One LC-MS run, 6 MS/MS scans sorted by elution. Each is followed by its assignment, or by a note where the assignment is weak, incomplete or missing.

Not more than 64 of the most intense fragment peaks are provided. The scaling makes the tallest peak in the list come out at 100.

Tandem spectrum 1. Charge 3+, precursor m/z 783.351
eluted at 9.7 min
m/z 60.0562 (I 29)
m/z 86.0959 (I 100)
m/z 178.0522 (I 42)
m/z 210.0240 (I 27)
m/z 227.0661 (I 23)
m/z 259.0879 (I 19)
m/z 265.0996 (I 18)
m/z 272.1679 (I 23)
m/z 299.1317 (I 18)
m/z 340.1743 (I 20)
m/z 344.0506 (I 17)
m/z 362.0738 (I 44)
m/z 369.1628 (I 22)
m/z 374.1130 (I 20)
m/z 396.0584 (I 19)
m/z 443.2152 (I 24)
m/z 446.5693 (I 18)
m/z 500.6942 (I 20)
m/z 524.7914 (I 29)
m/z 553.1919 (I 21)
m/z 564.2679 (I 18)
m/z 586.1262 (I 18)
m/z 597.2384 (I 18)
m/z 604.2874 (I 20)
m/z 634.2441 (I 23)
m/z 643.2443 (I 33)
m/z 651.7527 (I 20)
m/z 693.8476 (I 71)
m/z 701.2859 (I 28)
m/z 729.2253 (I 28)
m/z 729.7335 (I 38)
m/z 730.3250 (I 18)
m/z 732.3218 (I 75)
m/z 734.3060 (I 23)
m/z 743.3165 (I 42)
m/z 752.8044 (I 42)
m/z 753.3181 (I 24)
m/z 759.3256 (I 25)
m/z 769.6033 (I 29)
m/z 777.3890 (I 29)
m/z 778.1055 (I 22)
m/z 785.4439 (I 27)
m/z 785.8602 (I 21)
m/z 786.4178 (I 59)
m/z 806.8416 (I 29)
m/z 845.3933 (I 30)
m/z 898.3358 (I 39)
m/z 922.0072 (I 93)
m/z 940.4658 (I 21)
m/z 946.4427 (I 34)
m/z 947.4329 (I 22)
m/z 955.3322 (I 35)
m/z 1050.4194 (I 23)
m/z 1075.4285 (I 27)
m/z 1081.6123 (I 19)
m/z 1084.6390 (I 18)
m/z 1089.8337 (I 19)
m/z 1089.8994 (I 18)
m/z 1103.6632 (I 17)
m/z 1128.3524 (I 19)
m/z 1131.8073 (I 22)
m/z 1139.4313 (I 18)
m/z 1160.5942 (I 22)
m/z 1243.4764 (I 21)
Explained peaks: 272.1679 [y2], 732.3218 [y6], 845.3933 [y7], 946.4427 [y8], 374.1130 [b3], 651.7527 [b11^2], 701.2859 [b12^2], 227.0661 [b2-H2O], 898.3358 [b8-H2O], 643.2443 [b11-NH3^2], 86.0959 [L/I immonium]
Match: EDENGKQDEEQVTIEEDSPR via the M+1 peak
Conf.: 0.70
Observed mass: 2347.031 Da (M+1 peak)

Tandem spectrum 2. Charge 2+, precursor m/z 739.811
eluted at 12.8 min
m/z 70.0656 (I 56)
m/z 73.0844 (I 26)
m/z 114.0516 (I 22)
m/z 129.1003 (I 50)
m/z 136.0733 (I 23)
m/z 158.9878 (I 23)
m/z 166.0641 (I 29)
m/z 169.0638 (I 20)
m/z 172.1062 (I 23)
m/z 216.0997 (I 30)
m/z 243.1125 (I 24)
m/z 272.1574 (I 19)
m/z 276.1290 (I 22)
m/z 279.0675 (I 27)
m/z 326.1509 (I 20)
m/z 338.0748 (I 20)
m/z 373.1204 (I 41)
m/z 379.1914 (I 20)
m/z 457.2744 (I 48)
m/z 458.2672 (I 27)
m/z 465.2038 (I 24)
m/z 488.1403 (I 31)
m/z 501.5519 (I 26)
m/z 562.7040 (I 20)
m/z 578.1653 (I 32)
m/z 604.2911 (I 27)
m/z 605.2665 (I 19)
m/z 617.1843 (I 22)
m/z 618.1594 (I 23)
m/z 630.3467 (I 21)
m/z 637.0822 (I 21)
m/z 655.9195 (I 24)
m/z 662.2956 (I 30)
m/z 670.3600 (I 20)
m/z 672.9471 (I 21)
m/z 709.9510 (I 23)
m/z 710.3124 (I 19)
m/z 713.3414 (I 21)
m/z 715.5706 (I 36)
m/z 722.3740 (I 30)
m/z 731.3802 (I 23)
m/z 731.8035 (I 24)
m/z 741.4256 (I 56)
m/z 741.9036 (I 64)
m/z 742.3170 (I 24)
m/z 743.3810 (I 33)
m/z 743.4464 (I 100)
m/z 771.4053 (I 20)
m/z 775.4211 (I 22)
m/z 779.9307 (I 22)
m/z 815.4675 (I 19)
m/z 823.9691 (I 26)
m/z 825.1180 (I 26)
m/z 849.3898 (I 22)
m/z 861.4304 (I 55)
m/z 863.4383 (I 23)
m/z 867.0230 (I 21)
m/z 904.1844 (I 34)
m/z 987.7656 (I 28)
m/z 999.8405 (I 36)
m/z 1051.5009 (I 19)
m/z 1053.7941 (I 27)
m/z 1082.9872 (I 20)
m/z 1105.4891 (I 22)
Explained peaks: 457.2744 [y4], 861.4304 [y7], 1105.4891 [y9], 373.1204 [b3], 488.1403 [b4], 617.1843 [b5], 129.1003 [y1-H2O], 70.0656 [P immonium]
Match: DPC[+57.0215]DEPC[+57.0215]FPNVK via the M+1 peak
Conf.: 0.45
Observed mass: 1477.607 Da (M+1 peak)

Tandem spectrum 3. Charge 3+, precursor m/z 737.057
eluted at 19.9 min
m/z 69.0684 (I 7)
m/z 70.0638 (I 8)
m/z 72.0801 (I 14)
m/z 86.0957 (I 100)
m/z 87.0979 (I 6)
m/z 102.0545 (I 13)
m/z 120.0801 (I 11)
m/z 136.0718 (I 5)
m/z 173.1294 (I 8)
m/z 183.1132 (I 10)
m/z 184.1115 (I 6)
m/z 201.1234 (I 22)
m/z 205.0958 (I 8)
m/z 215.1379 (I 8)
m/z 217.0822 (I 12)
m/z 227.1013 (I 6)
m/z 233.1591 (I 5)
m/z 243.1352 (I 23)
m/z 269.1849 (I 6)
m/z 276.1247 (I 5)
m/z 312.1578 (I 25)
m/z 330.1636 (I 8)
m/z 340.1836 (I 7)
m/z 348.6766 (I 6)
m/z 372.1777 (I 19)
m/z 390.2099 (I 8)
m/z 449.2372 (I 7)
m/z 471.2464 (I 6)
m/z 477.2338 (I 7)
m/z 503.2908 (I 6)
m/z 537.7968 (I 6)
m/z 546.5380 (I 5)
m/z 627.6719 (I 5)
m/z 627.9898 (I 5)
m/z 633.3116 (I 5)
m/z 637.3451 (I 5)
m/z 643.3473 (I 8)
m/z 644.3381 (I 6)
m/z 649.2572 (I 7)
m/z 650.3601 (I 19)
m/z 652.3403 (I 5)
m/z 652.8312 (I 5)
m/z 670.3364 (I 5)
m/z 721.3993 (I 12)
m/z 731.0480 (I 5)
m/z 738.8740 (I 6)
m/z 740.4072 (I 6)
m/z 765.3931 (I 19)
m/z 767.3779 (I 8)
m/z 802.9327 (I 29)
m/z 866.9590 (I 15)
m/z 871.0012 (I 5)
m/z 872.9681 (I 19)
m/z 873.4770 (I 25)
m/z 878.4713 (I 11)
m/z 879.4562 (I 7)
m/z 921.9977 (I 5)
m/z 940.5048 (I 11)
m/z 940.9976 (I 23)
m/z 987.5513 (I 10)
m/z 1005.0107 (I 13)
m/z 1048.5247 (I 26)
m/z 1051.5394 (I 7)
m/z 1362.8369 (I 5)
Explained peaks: 390.2099 [y3], 503.2908 [y4], 650.3601 [y5], 765.3931 [y6], 878.4713 [y7], 537.7968 [y9^2], 643.3473 [y12^2], 721.3993 [y13^2], 802.9327 [y14^2], 866.9590 [y15^2], 940.5048 [y16^2], 1005.0107 [y17^2], 1048.5247 [y18^2], 201.1234 [b2], 330.1636 [b3], 477.2338 [b4], 183.1132 [b2-H2O], 312.1578 [b3-H2O], 173.1294 [a2], 449.2372 [a4], 731.0480 [precursor-H2O^3], 217.0822 [int. SE], 70.0638 [P immonium], 72.0801 [V immonium], 86.0957 [L/I immonium], 102.0545 [E immonium], 120.0801 [F immonium], 87.0979 [L/I immonium isotope]
Match: ISEFQYRPGGPVIDFLNTR
Conf.: 0.99
Share of listed intensity explained: 60%
Observed mass: 2208.149 Da
Cleavage: one end was not made by the enzyme
Residues whose order the peaks leave open: P8-G10, P11-V12, N17-R19

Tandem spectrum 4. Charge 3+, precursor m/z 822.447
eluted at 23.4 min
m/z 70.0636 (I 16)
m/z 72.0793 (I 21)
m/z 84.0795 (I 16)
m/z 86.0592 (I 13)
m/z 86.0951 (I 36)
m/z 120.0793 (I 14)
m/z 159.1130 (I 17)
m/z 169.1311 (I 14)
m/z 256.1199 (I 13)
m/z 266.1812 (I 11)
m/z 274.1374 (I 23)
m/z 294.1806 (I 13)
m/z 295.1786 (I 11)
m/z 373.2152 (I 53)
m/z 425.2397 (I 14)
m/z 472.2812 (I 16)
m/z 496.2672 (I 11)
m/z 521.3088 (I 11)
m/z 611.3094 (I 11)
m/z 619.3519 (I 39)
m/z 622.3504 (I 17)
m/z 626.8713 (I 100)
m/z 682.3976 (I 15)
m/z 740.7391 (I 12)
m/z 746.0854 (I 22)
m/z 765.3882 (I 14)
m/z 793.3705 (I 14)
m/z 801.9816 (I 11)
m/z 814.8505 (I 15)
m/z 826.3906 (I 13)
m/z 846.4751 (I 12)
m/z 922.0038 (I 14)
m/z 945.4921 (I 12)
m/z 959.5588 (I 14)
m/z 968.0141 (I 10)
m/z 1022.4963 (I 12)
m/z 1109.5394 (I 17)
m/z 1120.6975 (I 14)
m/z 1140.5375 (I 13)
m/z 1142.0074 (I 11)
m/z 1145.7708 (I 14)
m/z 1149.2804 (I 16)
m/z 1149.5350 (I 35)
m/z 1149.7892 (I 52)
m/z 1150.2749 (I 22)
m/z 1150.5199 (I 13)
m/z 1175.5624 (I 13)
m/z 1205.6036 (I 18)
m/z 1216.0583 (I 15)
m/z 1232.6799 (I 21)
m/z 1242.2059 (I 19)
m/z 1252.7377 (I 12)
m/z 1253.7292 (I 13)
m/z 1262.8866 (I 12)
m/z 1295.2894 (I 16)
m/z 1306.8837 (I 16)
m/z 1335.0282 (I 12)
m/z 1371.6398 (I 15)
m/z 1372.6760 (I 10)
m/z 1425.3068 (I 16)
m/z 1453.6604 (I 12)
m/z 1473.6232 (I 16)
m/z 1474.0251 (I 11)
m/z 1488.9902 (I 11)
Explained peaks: 373.2152 [y3], 472.2812 [y4], 619.3519 [y5], 846.4751 [y7], 959.5588 [y8], 1252.7377 [y11], 626.8713 [y11^2], 968.0141 [y17^2], 274.1374 [b3], 521.3088 [y9-NH3^2], 159.1130 [a2], 294.1806 [int. PPV], 70.0636 [P immonium], 72.0793 [V immonium], 86.0951 [L/I immonium], 120.0793 [F immonium]
Match: SVSISGPVVEEQ[+0.9840]PPVLNIFVPTR
Conf.: 0.55
Could also be: SVSISGPVVEEQPPVLNIFVPTR via the M+1 peak [0.30]
Observed mass: 2464.319 Da

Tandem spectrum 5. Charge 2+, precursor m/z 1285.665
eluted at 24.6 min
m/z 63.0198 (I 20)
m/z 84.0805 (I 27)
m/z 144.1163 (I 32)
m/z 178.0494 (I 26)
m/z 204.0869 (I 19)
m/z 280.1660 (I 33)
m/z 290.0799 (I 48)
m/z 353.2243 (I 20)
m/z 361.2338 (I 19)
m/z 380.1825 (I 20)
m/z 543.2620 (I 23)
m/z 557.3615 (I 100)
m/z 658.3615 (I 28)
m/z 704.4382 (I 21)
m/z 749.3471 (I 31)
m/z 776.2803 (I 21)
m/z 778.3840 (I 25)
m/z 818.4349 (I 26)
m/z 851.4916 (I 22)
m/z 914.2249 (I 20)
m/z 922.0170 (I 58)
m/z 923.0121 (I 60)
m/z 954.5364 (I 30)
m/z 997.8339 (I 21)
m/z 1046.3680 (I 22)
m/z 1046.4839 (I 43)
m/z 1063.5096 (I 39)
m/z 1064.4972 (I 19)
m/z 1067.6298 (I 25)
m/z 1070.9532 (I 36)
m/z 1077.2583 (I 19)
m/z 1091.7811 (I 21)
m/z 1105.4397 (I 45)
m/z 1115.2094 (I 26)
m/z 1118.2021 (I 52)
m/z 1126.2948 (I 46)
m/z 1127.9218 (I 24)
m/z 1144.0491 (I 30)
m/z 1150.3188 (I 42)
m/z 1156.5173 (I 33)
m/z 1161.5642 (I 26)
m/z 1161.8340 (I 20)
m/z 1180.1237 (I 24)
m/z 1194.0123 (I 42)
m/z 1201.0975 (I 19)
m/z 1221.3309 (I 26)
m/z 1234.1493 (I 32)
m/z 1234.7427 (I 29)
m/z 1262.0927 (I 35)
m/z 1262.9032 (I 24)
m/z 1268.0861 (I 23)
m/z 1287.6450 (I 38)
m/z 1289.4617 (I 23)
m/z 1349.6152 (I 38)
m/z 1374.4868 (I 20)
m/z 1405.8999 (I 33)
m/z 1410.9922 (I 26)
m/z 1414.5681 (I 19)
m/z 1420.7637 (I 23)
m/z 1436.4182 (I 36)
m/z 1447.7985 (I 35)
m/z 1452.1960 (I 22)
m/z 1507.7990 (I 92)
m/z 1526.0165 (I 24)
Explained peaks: 557.3615 [y5], 704.4382 [y6], 954.5364 [y8], 1067.6298 [y9], 1507.7990 [y13], 1144.0491 [y21^2], 1063.5096 [b11], 353.2243 [b4-H2O], 1046.4839 [b11-NH3], 84.0805 [K-NH3 immonium]
Match: GIISDGNSYGVPDDLLYSFPVTIK
Conf.: 0.85
Share of listed intensity explained: 21%
Observed mass: 2569.315 Da
Cleavage: one end was not made by the enzyme
Residues whose order the peaks leave open: G1-I3, S4-V11, P12-L15, Y17-S18, P20-K24

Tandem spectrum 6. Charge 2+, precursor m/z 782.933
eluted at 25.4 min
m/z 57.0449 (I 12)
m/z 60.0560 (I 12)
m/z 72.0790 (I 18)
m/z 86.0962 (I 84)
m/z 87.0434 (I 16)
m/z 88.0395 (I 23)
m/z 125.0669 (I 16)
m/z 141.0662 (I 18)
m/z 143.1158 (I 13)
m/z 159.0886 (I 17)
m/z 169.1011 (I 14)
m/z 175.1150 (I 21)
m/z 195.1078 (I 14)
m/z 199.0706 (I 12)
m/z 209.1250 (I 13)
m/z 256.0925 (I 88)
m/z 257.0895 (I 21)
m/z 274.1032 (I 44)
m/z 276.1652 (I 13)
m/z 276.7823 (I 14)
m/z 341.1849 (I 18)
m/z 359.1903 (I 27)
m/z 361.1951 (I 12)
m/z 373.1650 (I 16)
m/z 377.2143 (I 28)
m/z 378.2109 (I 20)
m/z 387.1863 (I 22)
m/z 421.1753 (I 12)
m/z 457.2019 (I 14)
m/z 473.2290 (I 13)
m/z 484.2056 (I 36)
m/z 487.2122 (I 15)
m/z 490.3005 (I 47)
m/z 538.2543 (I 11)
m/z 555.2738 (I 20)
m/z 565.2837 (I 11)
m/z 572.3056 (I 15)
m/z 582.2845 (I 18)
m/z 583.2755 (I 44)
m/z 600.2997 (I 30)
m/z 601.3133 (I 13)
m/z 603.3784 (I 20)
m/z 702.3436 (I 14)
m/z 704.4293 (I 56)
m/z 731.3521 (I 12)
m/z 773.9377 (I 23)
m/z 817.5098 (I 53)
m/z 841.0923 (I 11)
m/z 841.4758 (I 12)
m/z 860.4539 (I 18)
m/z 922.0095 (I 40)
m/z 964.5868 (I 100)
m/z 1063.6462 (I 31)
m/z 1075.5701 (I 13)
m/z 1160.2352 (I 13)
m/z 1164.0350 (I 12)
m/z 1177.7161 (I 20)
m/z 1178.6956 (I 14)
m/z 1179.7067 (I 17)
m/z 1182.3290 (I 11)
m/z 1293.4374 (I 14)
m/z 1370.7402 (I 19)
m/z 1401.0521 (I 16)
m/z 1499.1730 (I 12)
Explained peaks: 276.1652 [y2], 377.2143 [y3], 490.3005 [y4], 603.3784 [y5], 704.4293 [y6], 817.5098 [y7], 964.5868 [y8], 1063.6462 [y9], 1177.7161 [y10], 274.1032 [b3], 387.1863 [b4], 600.2997 [b6], 860.4539 [b8], 141.0662 [b2-H2O], 256.0925 [b3-H2O], 484.2056 [b5-NH3], 582.2845 [b6-H2O], 583.2755 [b6-NH3], 359.1903 [a4], 572.3056 [a6], 773.9377 [precursor-NH3^2], 72.0790 [V immonium], 86.0962 [L/I immonium], 88.0395 [D immonium]
Match: GTDLNVFITILTTR via the M+1 peak
Conf.: 0.80
Could also be: GTDLN[+0.9840]VFITILTTR [0.05]
Observed mass: 1563.851 Da (M+1 peak)

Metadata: This sample is of Sus scrofa domesticus origin. Sample conditions: strain: Large White x Landrace crossbred sows; time: day 6 after onset of estrus or insemination; method: Agilent 6550 Q-TOF, reversed-phase C18, positive ESI, auto MS/MS. Proteolysis: trypsin. Fragmentation type: CID.